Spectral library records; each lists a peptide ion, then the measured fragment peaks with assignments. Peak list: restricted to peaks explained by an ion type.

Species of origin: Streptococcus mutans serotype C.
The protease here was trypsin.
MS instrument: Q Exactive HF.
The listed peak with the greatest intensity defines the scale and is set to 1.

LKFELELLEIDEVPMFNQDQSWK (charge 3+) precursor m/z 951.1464
201.105=0.15 int PM-CO | 215.139=0.04 int EL-CO | 225.123=0.05 int EL-H2O | 229.100=0.13 int PM | 243.134=0.12 int EL
245.076=0.06 int DE | 356.220=0.05 int LEL | 358.160=0.06 int EID | 420.224=0.04 y3+ | 487.201=0.04 int EIDE
490.211=0.04 int PMFN | 548.282=0.14 y4+ | 640.792=0.17 y10++ | 663.312=0.06 y5+ | 760.423=0.07 b6+
873.505=0.21 b7+ | 905.411=0.20 y7+ | 986.586=0.13 b8+ | 1052.473=0.33 y8+ | 1115.634=0.27 b9+
1183.517=0.12 y9+ | 1228.705=0.07 b10+ | 1262.554=0.05 y10-H2O+ | 1280.570=1.00 y10+ | 1343.749=0.06 b11+
1472.777=0.07 b12+
ID confidence: near certain, 99%

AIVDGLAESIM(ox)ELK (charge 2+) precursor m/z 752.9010
129.102=0.40 y1-H2O+ | 147.113=0.21 y1+ | 157.133=1.00 a2+ | 185.128=0.80 b2+ | 242.150=0.15 int GLA
260.197=0.06 y2+ | 272.123=0.27 int VDG | 284.197=0.11 b3+ | 286.140=0.18 int DGL | 357.177=0.30 int DGLA
371.233=0.06 y3-H2O+ | 472.275=0.06 y4-CH4SO+ | 536.273=0.18 y4+ | 551.320=0.06 b6-H2O+ | 672.390=0.13 y6-CH4SO+
736.390=0.21 y6+ | 801.430=0.16 y7-CH4SO+ | 865.424=0.22 y7+ | 872.471=0.31 y8-CH4SO+ | 936.465=0.48 y8+
1042.569=0.20 y10-CH4SO+ | 1106.568=0.17 y10+ | 1157.598=0.19 y11-CH4SO+ | 1221.589=0.31 y11+ | 1256.669=0.15 y12-CH4SO+
1320.659=0.12 y12+
ID confidence: near certain, 99%